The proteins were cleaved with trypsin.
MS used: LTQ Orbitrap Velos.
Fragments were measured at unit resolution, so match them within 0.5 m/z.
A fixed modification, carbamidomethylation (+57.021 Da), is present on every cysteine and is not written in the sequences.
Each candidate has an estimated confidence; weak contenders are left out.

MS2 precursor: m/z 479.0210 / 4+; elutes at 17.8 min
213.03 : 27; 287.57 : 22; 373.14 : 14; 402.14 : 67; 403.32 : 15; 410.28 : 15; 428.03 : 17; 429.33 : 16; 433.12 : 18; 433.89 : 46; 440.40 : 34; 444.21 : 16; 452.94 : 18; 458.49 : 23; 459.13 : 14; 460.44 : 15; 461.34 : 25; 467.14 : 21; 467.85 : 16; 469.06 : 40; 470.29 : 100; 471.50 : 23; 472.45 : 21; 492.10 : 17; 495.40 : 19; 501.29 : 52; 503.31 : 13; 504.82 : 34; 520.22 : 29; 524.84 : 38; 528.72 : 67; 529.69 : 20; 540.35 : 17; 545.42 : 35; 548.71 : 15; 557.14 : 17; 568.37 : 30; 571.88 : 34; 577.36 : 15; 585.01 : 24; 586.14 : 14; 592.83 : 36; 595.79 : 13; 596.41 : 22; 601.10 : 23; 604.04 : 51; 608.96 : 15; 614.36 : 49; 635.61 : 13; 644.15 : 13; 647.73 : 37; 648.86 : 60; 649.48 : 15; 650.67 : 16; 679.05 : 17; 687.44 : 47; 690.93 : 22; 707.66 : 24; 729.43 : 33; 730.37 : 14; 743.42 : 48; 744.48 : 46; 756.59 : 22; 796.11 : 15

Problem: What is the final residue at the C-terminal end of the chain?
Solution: R = arginine.

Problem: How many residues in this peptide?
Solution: Length: 17 residues.

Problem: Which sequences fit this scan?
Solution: HGKPISSSYVKDLVVQR - 99%

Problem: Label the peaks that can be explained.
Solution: 402.14 is y3; 403.32 is y3 isotope; 501.29 is y4; 504.82 is b14+++; 528.72 is b10++; 592.83 is b11++ or y16+++; 596.41 is y5-H2O; 604.04 is y10++; 614.36 is y5; 647.73 is y11++; 690.93 is y12++; 729.43 is y6; 730.37 is y6 isotope; 756.59 is b14++; 796.11 is y14++

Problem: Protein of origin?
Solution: ATP-dependent 6-phosphofructokinase, liver type (Pfkl, P30835), residues 270 to 286.